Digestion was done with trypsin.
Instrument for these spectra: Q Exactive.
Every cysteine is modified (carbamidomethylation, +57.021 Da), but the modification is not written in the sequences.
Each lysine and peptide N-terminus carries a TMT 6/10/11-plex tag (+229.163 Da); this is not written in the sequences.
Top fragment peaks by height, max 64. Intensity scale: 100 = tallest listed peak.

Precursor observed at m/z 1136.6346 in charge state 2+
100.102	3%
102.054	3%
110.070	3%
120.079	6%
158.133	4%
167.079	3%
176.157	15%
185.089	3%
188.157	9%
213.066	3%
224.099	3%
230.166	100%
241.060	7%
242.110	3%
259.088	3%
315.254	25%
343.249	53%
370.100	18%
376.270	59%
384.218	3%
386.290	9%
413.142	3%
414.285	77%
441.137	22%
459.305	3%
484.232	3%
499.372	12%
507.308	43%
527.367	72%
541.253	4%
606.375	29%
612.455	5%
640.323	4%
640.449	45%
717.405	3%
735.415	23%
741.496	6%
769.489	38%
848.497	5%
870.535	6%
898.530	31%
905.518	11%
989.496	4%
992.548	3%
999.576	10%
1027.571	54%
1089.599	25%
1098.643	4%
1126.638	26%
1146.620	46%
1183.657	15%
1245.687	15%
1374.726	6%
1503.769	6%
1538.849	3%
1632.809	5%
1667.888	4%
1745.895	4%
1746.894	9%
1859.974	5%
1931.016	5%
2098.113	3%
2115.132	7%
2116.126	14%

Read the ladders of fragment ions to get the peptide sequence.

Precursor at m/z 1136.6346 and 2+, hence neutral mass 2271.255 Da.

y ladder as read from the C-terminus, with water plus a proton (19.018) as the base:
y1 376.270: +357.252 = K(+229.16)
y2 507.308: +131.038 = M
y3 606.375: +99.067 = V
y4 735.415: +129.040 = E
y5 848.497: +113.082 = L/I
y6 905.518: +57.021 = G
y7 992.548: +87.030 = S
y8 1089.599: +97.051 = P
y9 1146.620: +57.021 = G
y10 1245.687: +99.067 = V
y11 1374.726: +129.039 = E
y12 1503.769: +129.043 = E
y13 1632.809: +129.040 = E
y14 1745.895: +113.086 = L/I
From the final y ion to the whole peptide (MH+): 526.37 = residues left unassigned

Series: b; read from: N-terminus; start: a proton (1.007):
b1 343.249: +342.242 = L/I with the terminal +229.16
b2 414.285: +71.036 = A
b3 527.367: +113.082 = L/I
b4 640.449: +113.082 = L/I
b5 769.489: +129.040 = E
b6 898.530: +129.041 = E
b7 1027.571: +129.041 = E
b8 1126.638: +99.067 = V
b9 1183.657: +57.019 = G

We match the spectrum to LALLEEEVGPSGIEVMK, calculated mass 2271.280 Da. The mass differences alone cannot distinguish L from I.

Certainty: good
Ions assigned: 376.270 is y1 | 507.308 is y2 | 606.375 is y3 | 735.415 is y4 | 848.497 is y5 | 905.518 is y6 | 992.548 is y7 | 1089.599 is y8 | 1146.620 is y9 | 1245.687 is y10 | 1374.726 is y11 | 1503.769 is y12 | 1632.809 is y13 | 1745.895 is y14 | 343.249 is b1 | 414.285 is b2 | 527.367 is b3 | 640.449 is b4 | 769.489 is b5 | 898.530 is b6 | 1027.571 is b7 | 1126.638 is b8 | 1183.657 is b9 | 717.405 is y4-H2O | 315.254 is a1 | 386.290 is a2 | 499.372 is a3 | 612.455 is a4 | 741.496 is a5 | 870.535 is a6 | 999.576 is a7 | 1098.643 is a8 | 167.079 is internal PS-H2O | 185.089 is internal PS | 224.099 is internal GPS-H2O | 242.110 is internal GPS | 259.088 is internal EE | 484.232 is internal PSGIE | 102.054 is Imm-E | 230.166 is tag ion